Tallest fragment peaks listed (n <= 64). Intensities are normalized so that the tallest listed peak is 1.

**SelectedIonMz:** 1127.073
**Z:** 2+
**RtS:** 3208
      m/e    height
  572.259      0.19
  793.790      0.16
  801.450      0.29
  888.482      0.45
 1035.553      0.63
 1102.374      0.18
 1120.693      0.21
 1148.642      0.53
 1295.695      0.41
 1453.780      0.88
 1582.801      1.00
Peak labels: [(572.259, "b5"), (801.450, "y7"), (888.482, "y8"), (1035.553, "y9"), (1148.642, "y10"), (1295.695, "y11"), (1453.780, "y13"), (1582.801, "y14")]
Top hit: DLLDDVEGTFLFSPESLLSR - probable
PTMs: none; Elemental formula: C101H157N23O35; Monoisotopic mass: 2252.1212 Da; Explained intensity: 89%; Backbone bonds with an ion: 8 of 19

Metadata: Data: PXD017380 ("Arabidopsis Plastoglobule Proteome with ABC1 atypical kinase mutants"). The sample is from Arabidopsis thaliana. Recorded for this sample: strain: Col-0; time: 2.5 weeks growth; medium: soil, 16 hour photoperiod. Protein cleavage by trypsin. The mass spectrometer used for acquisition was Q Exactive.